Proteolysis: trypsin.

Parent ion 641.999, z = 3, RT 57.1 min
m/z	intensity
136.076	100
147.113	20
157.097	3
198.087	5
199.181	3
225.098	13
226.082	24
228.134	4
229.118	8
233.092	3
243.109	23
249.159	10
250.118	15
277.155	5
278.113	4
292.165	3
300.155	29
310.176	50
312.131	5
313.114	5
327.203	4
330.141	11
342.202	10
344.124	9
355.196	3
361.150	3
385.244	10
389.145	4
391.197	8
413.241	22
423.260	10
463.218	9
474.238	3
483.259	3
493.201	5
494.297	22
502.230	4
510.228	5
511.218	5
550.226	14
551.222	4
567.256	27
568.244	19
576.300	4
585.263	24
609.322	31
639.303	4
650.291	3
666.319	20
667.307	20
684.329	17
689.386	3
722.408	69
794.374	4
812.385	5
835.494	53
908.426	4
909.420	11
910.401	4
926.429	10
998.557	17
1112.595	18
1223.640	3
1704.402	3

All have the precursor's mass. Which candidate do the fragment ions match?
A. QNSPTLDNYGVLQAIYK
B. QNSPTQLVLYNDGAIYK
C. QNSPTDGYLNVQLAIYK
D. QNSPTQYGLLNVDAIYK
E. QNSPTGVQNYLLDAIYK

Answer: E, QNSPTGVQNYLLDAIYK.

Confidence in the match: high
What each peak is:
Y immonium: 136.076
y1: 147.113
int. GV: 157.097
b2-H2O: 225.098
b2-NH3: 226.082
int. VQ: 228.134
int. LD: 229.118
b2: 243.109
int. YL-CO: 249.159
int. NY-CO: 250.118
int. YL: 277.155
int. NY: 278.113
y2-H2O: 292.165
int. LDA: 300.155
y2: 310.176
b3-H2O: 312.131
b3-NH3: 313.114
b3: 330.141
int. LLD: 342.202
int. PTGV: 355.196
int. NYL: 391.197
int. LLDA: 413.241
y3: 423.260
int. DAIY: 463.218
int. PTGVQ: 483.259
y4: 494.297
b5-H2O: 510.228
b5-NH3: 511.218
b6-H2O: 567.256
b6-NH3: 568.244
b6: 585.263
y5: 609.322
b7-H2O: 666.319
b7-NH3: 667.307
b7: 684.329
y6: 722.408
b8-H2O: 794.374
b8: 812.385
y7: 835.494
b9-H2O: 908.426
b9: 926.429
y8: 998.557
y9: 1112.595
y10-NH3: 1223.640